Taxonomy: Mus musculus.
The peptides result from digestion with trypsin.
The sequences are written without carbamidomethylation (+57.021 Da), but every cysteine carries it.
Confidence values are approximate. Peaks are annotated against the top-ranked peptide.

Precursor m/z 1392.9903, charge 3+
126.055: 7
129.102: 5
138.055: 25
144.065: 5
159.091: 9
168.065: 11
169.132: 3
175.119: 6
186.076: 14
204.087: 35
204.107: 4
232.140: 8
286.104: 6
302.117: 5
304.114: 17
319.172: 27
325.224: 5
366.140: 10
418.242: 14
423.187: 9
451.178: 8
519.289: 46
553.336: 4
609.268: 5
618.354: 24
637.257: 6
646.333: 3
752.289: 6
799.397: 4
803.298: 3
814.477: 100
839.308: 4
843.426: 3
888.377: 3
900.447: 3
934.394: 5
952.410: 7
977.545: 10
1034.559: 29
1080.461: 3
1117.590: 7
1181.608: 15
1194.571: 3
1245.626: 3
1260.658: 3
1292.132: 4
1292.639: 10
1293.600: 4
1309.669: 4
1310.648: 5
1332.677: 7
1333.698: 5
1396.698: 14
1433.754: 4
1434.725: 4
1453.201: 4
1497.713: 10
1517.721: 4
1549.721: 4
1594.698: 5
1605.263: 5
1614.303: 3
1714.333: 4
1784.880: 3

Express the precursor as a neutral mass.
By the relation M = (m/z − 1.00728) × 3, M is 4175.949 Da.

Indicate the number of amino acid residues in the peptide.
Length: 37 residues.

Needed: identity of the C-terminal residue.
The residue is arginine (R).

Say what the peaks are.
* 175.119 = y1 +R
* 232.140 = y2 +G
* 319.172 = y3 +S
* 418.242 = y4 +V
* 519.289 = y5 +T
* 618.354 = y6 +V
* 814.477 = y8 +PV
* 977.545 = y9 +Y
* 1034.559 = y10 +G
* 1181.608 = y11 +M(ox)
* 1309.669 = y12 +Q
* 1396.698 = y13 +S
* 1497.713 = y14 +T
* 1784.880 = y16 +TW
* 1292.132 = y23^2+
* 304.114 = b3 +TSD
* 451.178 = b4 +F
* 637.257 = b5 +W
* 752.289 = b6 +D
* 839.308 = b7 +S
* 952.410 = b8 +L
* 1080.461 = b9 +Q
* 1594.698 = b14
* 1292.639 = y12-NH3
* 646.333 = y12-H2O^2+
* 286.104 = b3-H2O
* 934.394 = b8-H2O
* 423.187 = a4
* 609.268 = a5
* 325.224 = PVK internal
* 553.336 = PVKEV internal
* 159.091 = immonium W

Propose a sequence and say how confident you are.
TSDFWDSLQEASNLPVKEVMDTWTSQM(ox)GYPVVTVSGR, near certain, 99%